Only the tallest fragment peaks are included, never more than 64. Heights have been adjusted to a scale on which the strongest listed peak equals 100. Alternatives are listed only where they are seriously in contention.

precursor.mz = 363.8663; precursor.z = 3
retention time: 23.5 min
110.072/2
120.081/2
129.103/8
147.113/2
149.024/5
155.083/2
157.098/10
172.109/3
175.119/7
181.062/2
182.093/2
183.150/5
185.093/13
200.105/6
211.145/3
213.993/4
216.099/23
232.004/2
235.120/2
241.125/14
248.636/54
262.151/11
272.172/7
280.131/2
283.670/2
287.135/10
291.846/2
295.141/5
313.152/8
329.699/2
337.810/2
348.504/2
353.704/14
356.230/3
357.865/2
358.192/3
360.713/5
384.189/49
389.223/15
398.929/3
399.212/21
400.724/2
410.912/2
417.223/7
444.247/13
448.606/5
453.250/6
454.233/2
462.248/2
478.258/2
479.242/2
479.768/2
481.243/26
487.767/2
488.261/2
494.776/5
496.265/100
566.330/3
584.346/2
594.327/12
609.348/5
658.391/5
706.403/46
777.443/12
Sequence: PSQAPLPHSR
ID confidence: 0.99
Elemental formula: C47H76N16O14
Calculated monoisotopic mass: 1088.5727 Da
Error: +4.0 ppm
Share of listed intensity explained: 83%
Bond coverage: 8 of 9
Protein match: Coiled-coil domain-containing protein 120 (CCDC120, Q96HB5)
Residues: 605-614
Organism: Homo sapiens
Observed mass: 1088.577 Da
Order not fixed by the main ion series: P1-S2
Annotation: H immonium (110.072); a(2) (157.098); internal QA-CO (172.109); y(1) (175.119); internal PL-CO (183.150); b(2) (185.093); internal QA (200.105); internal PL (211.145); internal SQ (216.099); internal PH (235.120); y(4)^2 (248.636); y(2) (262.151); internal SQA (287.135); b(3)-H2O (295.141); b(3) (313.152); y(6)^2 (353.704); precursor-H2O^3 (357.865); precursor-NH3^3 (358.192); b(4) (384.189); y(7)^2 (389.223); y(3) (399.212); y(8)-H2O^2 (444.247); y(8)^2 (453.250); y(4)-H2O (478.258); y(4)-NH3 (479.242); b(5) (481.243); y(9)-H2O^2 (487.767); y(4) (496.265); a(6) (566.330); b(6) (594.327); y(5) (609.348); y(6) (706.403); y(7) (777.443)

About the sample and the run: Organism(s): Homo sapiens. Precursor fragmentation: HCD.